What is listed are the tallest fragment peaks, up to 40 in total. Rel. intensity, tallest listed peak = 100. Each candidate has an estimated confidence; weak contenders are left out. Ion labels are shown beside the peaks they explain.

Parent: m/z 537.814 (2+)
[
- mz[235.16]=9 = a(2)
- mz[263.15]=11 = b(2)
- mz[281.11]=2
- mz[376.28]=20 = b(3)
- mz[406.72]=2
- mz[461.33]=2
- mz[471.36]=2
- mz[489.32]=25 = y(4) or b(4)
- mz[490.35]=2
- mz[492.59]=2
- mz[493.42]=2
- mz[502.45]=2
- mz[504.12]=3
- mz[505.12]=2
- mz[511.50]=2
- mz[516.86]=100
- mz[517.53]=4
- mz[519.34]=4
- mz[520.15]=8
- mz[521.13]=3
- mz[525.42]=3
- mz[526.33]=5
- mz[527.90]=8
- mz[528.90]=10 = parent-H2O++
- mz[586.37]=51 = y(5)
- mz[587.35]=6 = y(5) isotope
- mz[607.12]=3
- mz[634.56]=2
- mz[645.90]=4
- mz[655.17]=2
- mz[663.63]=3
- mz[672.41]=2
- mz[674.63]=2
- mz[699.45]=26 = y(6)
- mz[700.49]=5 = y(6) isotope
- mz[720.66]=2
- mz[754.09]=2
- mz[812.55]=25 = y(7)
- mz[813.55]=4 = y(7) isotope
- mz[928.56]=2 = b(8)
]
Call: DFLLPQLTK (confidence 99%)
Modified residues: none; Molecular formula: C51H83N11O14; Calculated monoisotopic mass: 1073.6121 Da; Bond coverage: 4 of 8; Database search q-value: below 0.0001

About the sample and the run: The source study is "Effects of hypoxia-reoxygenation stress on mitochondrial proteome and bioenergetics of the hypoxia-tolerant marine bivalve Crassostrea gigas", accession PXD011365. This sample is of Magallana gigas origin. The sample: material: gill mitochondria; extract: phosphoprotein-enriched mitochondrial proteins. The protease here was trypsin. MS2 resolution: low (0.5 m/z tolerance).